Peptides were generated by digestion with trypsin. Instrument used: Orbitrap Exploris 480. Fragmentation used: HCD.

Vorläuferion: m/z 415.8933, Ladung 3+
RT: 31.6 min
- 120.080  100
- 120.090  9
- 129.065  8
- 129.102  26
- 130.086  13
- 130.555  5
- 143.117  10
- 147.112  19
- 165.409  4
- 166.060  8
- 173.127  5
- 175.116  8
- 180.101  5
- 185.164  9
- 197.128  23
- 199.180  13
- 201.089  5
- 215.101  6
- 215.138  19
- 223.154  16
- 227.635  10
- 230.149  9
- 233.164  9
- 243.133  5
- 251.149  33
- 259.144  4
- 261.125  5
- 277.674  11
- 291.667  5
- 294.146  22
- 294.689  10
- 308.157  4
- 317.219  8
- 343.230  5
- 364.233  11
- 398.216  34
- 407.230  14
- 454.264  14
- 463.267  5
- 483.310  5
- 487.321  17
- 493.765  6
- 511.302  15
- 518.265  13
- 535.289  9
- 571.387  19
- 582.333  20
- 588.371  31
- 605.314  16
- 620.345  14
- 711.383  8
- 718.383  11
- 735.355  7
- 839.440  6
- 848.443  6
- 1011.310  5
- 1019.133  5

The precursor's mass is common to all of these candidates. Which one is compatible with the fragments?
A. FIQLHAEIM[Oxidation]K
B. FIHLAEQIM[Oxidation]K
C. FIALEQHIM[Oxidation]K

The answer is B, FIHLAEQIM[Oxidation]K.

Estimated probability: 99%
Assigned peaks:
m/z 147.112: y1
m/z 294.146: y2
m/z 407.230: y3
m/z 535.289: y4
m/z 848.443: y7
m/z 398.216: b3
m/z 511.302: b4
m/z 582.333: b5
m/z 711.383: b6
m/z 839.440: b7
m/z 129.102: y1-H2O
m/z 130.086: y1-NH3
m/z 230.149: y2-CH4SO
m/z 343.230: y3-CH4SO
m/z 518.265: y4-NH3
m/z 233.164: a2
m/z 364.233: int IHL
m/z 120.080: immonium F